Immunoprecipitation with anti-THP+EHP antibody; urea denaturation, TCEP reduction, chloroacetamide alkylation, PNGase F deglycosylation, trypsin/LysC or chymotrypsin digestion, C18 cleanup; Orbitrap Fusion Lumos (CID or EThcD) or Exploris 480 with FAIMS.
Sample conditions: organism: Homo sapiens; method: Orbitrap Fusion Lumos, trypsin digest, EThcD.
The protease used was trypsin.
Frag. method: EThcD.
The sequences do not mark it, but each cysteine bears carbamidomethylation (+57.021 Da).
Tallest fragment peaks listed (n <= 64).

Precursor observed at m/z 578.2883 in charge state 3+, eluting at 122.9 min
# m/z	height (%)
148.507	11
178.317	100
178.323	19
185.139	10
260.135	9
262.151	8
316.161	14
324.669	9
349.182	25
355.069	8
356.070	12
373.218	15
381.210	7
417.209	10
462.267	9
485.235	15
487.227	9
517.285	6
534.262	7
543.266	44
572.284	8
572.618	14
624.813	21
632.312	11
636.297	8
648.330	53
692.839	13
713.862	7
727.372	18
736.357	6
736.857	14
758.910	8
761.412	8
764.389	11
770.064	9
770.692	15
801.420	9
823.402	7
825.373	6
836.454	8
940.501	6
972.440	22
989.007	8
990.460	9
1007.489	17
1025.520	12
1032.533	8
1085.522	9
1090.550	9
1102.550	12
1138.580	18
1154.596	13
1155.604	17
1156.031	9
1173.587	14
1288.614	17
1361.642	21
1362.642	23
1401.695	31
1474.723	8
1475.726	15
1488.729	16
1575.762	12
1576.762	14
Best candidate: ANGLEPQDFIADISSR
P(correct): 0.99
Monoisotopic mass: 1731.8428 Da | Explained intensity: 50% | Backbone bonds with an ion: 13 of 15 | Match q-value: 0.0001 | Neutral mass: 1731.843 Da | Order not shown by the fragments: N2-G3, P6-Q7
Marked peaks: y2 (262.151) | y3 (349.182) | y4 (462.267) | y6 (648.330) | y6^2+ (324.669) | y7 (761.412) | y7^2+ (381.210) | y11^2+ (624.813) | z6 (632.312) | z9 (1007.489) | z12 (1361.642) | z13 (1474.723) | z15^2+ (823.402) | b5 (485.235) | b8 (825.373) | b9 (972.440) | b10 (1085.522) | c3 (260.135) | c4 (373.218) | c7 (727.372) | c10 (1102.550) | c11 (1173.587) | c12 (1288.614) | c13 (1401.695) | c14 (1488.729) | c15 (1575.762) | z12+H (1362.642) | z13+H (1475.726) | prec-H2O^3+ (572.284) | prec-H2O^3+ M+1 (572.618) | c15 M+1 (1576.762)